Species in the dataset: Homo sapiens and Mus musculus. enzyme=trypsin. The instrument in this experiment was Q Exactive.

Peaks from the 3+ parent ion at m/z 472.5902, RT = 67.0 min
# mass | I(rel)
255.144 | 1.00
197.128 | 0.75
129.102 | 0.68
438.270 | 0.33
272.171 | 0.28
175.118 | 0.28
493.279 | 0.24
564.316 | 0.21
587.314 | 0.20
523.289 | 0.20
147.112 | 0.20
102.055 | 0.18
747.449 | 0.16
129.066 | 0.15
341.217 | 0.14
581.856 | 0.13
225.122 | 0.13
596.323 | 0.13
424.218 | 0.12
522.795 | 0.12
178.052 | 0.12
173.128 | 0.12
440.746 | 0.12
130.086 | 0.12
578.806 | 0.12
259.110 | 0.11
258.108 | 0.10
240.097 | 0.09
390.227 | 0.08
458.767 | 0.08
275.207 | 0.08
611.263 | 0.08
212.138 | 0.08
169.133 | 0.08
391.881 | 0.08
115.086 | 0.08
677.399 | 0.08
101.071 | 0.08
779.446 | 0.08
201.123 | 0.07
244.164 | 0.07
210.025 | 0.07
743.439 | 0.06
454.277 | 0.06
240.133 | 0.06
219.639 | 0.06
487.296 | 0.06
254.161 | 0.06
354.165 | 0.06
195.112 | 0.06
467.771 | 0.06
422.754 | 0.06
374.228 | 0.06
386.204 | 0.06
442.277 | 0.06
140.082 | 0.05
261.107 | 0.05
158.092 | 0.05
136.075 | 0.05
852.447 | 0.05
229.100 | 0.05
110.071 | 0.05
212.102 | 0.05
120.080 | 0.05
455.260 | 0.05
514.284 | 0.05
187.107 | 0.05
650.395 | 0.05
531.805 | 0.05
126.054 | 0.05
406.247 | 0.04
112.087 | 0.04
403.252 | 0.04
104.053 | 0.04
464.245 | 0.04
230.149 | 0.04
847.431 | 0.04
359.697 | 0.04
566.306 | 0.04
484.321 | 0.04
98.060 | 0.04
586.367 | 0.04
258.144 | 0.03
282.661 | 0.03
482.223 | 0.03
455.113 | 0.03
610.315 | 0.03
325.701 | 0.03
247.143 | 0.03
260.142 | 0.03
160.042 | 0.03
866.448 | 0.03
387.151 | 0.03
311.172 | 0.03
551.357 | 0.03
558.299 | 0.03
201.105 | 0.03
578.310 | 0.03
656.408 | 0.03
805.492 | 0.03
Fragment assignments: 147.112: y1 +K, 275.207: y2 +K, 406.247: y3 +M, 493.279: y4 +S, 247.143: y4 2+, 564.316: y5 +A, 282.661: y5 2+, 677.399: y6 +L, 805.492: y7 +K, 403.252: y7 2+, 467.771: y8 2+ +E, 531.805: y9 2+ +Q, 596.323: y10 2+ +E, 225.122: b2 +[Gln->pyro-Glu]-QI, 354.165: b3 +E, 482.223: b4 +Q, 611.263: b5 +E, 852.447: b7 +KL, 129.102: y1-H2O, 130.086: y1-NH3, 195.112: y3-NH3 2+, 458.767: y8-H2O 2+, 522.795: y9-H2O 2+, 523.289: y9-NH3 2+, 587.314: y10-H2O 2+, 197.128: a2, 386.204: internal QEK, 387.151: internal EQE, 101.071: imm Q, 102.055: imm E, 104.053: imm M
Best hit: [Gln->pyro-Glu]-QIEQEKLASMKK (almost certain)
Modified residues: cyclisation to pyroglutamate on the N-terminus
Precursor error: -0.2 ppm
Matched intensity: 41%
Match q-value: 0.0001
From protein: Serine/arginine repetitive matrix protein 1 (SRRM1, Q8IYB3)
Looks chimeric with: LKNPNAPMLPPPK (3+, m/z 472.94): 244.164: y2, 341.217: y3, 438.270: y4, 551.357: y5, 779.446: y7, 866.448: b8